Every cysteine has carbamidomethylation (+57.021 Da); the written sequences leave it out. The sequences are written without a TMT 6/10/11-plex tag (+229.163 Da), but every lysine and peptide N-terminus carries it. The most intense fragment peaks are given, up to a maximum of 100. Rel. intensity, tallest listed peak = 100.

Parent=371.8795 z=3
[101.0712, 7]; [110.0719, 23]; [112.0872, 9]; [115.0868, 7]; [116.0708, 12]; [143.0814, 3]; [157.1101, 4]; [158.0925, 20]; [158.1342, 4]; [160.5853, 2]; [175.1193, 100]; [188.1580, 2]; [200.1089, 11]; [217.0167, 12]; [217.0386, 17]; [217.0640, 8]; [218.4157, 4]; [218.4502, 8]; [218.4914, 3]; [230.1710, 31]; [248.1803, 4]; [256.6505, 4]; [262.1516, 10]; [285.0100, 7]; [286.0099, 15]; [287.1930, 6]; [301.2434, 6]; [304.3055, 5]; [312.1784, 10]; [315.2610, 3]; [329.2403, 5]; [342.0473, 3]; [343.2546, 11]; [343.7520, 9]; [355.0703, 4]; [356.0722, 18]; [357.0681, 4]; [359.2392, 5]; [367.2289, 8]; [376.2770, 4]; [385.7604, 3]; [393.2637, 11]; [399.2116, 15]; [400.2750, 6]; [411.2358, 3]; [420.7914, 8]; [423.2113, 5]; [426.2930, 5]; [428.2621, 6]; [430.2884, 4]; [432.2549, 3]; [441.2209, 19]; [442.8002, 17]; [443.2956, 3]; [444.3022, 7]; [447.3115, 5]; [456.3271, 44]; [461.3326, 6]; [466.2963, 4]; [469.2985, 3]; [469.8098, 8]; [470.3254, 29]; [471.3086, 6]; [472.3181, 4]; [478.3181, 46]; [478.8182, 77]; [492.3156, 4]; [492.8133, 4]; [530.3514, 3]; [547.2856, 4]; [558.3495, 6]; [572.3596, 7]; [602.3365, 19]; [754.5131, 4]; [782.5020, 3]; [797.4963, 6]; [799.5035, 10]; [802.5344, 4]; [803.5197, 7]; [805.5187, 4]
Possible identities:
  GLSDIHSR 0.99
Modifications: only the fixed ones | Chemical formula: C44[13C]4H81N14[15N]O15 | Calculated monoisotopic mass: 1112.6141 Da | Explained intensity: 30% | Bond coverage: 6 of 7 | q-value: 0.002 | Protein: Abasic site processing protein HMCES (Hmces, Q5XIJ1) | Taxon: Rattus norvegicus | Precursor neutral mass: 1112.617 Da
Explained peaks:
- H immonium, 110.0719
- R-NH3 immonium, 112.0872
- y1-H2O, 157.1101
- y1-NH3, 158.0925
- y1, 175.1193
- y3++, 200.1089
- intact tag, 230.1710
- y4++, 256.6505
- y2, 262.1516
- b1, 287.1930
- y3, 399.2116
- b2, 400.2750
- b3-H2O, 469.2985
- b4, 602.3365

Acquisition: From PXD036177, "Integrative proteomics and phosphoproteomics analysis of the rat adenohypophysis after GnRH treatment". Sample origin: Rattus norvegicus. Experimental condition: material: adenohypophysis; multiplexed conditions: negative control and GnRH (gonadorelin) treated. enzyme=trypsin. Note that the data were acquired on Q Exactive HF with HCD fragmentation.